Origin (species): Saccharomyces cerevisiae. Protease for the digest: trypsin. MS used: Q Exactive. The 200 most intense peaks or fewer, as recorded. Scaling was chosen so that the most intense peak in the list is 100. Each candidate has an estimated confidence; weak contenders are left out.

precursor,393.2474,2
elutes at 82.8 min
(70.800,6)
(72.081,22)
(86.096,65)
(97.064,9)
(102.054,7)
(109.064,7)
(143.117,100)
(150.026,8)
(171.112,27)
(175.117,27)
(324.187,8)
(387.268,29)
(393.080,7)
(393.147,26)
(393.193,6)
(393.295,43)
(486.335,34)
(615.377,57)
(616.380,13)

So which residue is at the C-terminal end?
R (arginine).

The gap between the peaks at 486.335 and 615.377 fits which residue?
The gap equals 129.042 and corresponds to glutamate (E), which has a residue mass of 129.043.

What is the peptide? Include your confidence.
1. GLEVLVR, 0.99

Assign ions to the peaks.
immonium V = 72.081, immonium L/I = 86.096, immonium E = 102.054, a2 = 143.117, b2 = 171.112, y1 = 175.117, y3 = 387.268, y4 = 486.335, y5 = 615.377, y5 iso1 = 616.380

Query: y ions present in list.
y1, y3, y4 and y5.

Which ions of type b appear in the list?
b2.